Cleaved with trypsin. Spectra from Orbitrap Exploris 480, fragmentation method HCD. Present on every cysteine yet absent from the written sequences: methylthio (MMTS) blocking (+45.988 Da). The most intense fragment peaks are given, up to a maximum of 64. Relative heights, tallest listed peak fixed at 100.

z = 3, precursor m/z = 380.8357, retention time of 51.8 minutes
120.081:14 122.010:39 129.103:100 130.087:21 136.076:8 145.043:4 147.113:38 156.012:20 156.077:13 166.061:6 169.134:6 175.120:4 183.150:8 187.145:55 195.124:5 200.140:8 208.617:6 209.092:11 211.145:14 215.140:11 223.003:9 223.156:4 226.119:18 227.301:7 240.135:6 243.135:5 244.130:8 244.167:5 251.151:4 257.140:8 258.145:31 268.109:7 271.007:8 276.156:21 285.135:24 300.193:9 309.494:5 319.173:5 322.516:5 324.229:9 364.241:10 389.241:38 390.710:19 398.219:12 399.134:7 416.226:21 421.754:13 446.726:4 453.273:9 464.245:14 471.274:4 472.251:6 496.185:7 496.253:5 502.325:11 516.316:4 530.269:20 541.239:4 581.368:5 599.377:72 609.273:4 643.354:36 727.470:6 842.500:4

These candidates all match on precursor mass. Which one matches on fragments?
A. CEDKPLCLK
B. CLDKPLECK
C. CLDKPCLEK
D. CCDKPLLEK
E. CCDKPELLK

Best fit: D
Matched b and y fragment ions: 2 for A, 2 for B, 5 for C, 12 for D and 10 for E.

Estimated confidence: high, 99%
Matched peaks:
122.01 → a1
129.10 → y1-H2O
130.09 → y1-NH3
147.11 → y1
195.12 → y3++
258.15 → y2-H2O
271.01 → a2
276.16 → y2
300.19 → y5++
324.23 → internal PLL
364.24 → y6++
389.24 → y3
421.75 → y7++
453.27 → internal PLLE
496.25 → y8++
502.33 → y4
581.37 → y5-H2O
599.38 → y5
727.47 → y6
842.50 → y7